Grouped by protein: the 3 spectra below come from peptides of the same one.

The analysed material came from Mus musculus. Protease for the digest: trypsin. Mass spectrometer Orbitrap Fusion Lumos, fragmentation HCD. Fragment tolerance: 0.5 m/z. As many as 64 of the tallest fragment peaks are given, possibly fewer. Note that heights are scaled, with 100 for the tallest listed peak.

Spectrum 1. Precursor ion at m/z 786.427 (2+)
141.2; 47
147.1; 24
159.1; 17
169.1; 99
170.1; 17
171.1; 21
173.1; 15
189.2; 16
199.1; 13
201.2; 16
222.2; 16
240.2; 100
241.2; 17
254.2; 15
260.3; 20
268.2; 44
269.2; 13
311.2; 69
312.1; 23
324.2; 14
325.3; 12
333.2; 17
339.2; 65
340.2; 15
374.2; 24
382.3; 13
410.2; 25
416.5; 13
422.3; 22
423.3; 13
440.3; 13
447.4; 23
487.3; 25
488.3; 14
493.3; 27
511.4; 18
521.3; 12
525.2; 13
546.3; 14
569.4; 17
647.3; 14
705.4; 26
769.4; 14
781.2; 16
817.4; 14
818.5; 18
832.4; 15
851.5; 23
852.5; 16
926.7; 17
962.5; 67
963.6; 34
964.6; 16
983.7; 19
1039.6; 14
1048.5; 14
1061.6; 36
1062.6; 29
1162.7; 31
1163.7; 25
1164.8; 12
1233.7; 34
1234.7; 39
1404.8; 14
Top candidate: APAVATVGSICDLNLK, probability 99%
Annotation: {"a(2)": 141.2, "y(1)": 147.1, "b(2)": 169.1, "b(3)-H2O": 222.2, "b(3)": 240.2, "y(2)": 260.3, "a(4)": 311.2, "b(4)": 339.2, "y(3)": 374.2, "a(5)": 382.3, "b(5)": 410.2, "y(4)": 487.3, "b(6)-H2O": 493.3, "b(6)": 511.4, "y(6)": 705.4, "y(7)": 818.5, "y(9)": 962.5, "y(9) isotope": 963.6, "y(10)": 1061.6, "y(10) isotope": 1062.6, "y(11)": 1162.7, "y(11) isotope": 1163.7, "y(12)": 1233.7}

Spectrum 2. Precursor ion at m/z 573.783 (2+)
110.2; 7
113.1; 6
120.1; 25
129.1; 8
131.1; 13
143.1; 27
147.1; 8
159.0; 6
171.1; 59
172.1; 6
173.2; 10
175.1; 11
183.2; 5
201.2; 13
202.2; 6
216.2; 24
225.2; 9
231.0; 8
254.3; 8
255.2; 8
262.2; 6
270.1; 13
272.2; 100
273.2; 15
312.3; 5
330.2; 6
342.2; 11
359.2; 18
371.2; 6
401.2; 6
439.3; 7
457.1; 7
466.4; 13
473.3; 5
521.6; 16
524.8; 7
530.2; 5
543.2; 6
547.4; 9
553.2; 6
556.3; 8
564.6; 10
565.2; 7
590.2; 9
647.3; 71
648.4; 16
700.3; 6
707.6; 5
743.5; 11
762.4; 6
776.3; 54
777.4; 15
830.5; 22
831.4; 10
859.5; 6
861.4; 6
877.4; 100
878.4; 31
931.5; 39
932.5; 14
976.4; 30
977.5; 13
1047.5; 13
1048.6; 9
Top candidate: VAVTEGCQPSR, probability 99%
Annotation: {"a(2)": 143.1, "b(2)": 171.1, "y(1)": 175.1, "y(2)": 262.2, "b(3)": 270.1, "y(3)-NH3": 342.2, "y(3)": 359.2, "b(4)": 371.2, "y(8)++": 439.3, "y(5)": 590.2, "y(6)": 647.3, "y(6) isotope": 648.4, "y(7)": 776.3, "y(7) isotope": 777.4, "y(8)-H2O": 859.5, "y(8)": 877.4, "y(8) isotope": 878.4, "y(9)": 976.4, "y(9) isotope": 977.5, "y(10)": 1047.5, "y(10) isotope": 1048.6}

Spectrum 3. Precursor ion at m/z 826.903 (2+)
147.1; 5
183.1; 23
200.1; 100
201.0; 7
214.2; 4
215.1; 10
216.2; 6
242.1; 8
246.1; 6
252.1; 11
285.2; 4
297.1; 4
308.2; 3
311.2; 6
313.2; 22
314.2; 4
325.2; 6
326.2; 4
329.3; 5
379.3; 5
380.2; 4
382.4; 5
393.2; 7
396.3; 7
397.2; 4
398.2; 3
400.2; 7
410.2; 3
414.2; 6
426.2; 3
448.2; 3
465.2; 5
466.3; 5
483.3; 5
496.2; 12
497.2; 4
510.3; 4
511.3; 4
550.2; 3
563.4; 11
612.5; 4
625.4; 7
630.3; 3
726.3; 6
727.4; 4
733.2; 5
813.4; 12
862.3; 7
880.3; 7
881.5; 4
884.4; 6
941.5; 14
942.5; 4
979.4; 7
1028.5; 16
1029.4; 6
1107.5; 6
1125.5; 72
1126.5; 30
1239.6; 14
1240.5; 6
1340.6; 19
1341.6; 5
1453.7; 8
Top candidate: AQITNPSGASTECFVK, probability 99%
Annotation: {"y(1)": 147.1, "b(2)-NH3": 183.1, "b(2)": 200.1, "y(2)": 246.1, "a(3)": 285.2, "b(3)": 313.2, "y(3)": 393.2, "b(4)-H2O": 396.3, "b(4)": 414.2, "y(4)": 496.2, "y(4) isotope": 497.2, "b(5)-H2O": 510.3, "b(5)-NH3": 511.3, "y(11)++": 563.4, "y(6)": 726.3, "y(7)": 813.4, "y(8)": 884.4, "y(9)": 941.5, "y(9) isotope": 942.5, "y(10) or b(11)": 1028.5, "y(11)-H2O": 1107.5, "y(11)": 1125.5, "y(11) isotope": 1126.5, "y(12)": 1239.6, "y(12) isotope": 1240.5, "y(13)": 1340.6, "y(13) isotope": 1341.6, "y(14)": 1453.7}

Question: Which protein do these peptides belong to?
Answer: Filamin-B (Flnb, Q80X90).